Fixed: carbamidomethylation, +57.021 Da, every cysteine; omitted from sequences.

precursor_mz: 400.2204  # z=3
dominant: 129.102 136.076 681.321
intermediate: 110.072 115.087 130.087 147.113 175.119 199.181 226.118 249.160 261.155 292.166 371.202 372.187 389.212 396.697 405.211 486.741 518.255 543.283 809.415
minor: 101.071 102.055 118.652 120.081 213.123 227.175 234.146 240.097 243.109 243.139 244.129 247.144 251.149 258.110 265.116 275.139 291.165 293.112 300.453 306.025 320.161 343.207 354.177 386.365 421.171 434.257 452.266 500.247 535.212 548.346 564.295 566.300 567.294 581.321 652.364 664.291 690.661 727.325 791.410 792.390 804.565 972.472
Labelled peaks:
- 147.11: y1 +K
- 261.16: y2 +N
- 389.21: y3 +Q
- 518.26: y4 +E
- 681.32: y5 +Y
- 809.42: y6 +K
- 405.21: y6++
- 972.47: y7 +Y
- 486.74: y7++
- 543.28: y8++ +L
- 227.18: b2 +IL
- 129.10: y1-H2O
- 130.09: y1-NH3
- 244.13: y2-NH3
- 371.20: y3-H2O
- 372.19: y3-NH3
- 500.25: y4-H2O
- 664.29: y5-NH3
- 791.41: y6-H2O
- 792.39: y6-NH3
- 396.70: y6-NH3++
- 199.18: a2
- 243.11: internal QN
- 265.12: internal YE-CO
- 292.17: internal YK
- 293.11: internal YE
- 421.17: internal YEQ
- 535.21: internal YEQN
- 101.07: imm(Q)
- 102.06: imm(E)
- 136.08: imm(Y)
Best candidate: ILYKYEQNK
Probability: 99%
Formula: C56H87N13O16
Mass error: -0.0 ppm
From protein: Guanine nucleotide-binding protein subunit alpha-11 (GNA11, P29992)
Protein's organism: Homo sapiens
Neutral mass: 1197.639 Da
Stretches of unproven order: none

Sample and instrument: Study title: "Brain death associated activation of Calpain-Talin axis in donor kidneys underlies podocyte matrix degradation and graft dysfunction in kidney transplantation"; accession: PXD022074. The biological material was derived from Homo sapiens. Experimental condition: run type: fraction series; material: kidney cortex biopsy, pooled; fraction: gel slice 15. The peptides result from digestion with trypsin. Acquisition was done on Q Exactive HF.